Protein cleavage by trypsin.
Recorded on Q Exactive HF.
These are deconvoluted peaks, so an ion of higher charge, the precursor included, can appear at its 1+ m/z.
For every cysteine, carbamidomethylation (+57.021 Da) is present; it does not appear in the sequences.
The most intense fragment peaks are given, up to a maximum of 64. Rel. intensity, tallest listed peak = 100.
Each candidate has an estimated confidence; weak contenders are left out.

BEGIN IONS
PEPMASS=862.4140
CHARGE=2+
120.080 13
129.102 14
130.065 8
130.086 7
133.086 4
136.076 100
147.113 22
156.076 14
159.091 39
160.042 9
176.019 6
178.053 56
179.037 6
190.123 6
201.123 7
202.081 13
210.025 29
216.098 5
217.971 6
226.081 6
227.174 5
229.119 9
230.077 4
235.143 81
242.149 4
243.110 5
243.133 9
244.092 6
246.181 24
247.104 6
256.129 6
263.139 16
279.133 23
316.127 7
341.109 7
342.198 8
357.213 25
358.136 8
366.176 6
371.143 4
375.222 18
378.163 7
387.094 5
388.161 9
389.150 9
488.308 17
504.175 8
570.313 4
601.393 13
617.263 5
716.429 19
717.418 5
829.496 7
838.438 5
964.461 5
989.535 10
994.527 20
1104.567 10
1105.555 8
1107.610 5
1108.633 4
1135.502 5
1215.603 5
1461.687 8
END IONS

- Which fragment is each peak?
    147.113 y1 +K
  246.181 y2 +V
  375.222 y3 +E
  488.308 y4 +I
  601.393 y5 +L
  716.429 y6 +D
  829.496 y7 +I
  989.535 y8 +C
  1104.567 y9 +D
  1461.687 y12 +DNQ
  263.139 b2 +YV
  378.163 b3 +D
  129.102 y1-18
  130.086 y1-17
  357.213 y3-18
  1215.603 y10-17
  235.143 a2
  201.123 internal ID-28
  202.081 internal DN-28
  216.098 internal QD-28
  227.174 internal LI
  229.119 internal ID
  230.077 internal DN
  243.110 internal NQ
  243.133 internal IE
  244.092 internal QD
  358.136 internal DNQ
  389.150 internal DCI
  504.175 internal DCID
  136.076 Imm-Y

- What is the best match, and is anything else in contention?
  YVDNQDCIDLIEVK
Assignment confidence: very high, 99%
Other contenders: n/a

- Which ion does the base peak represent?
  m/z 136.076, ion Imm-Y, the immonium ion of tyrosine.

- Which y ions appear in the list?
  y1, y2, y3, y4, y5, y6, y7, y8, y9 and y12.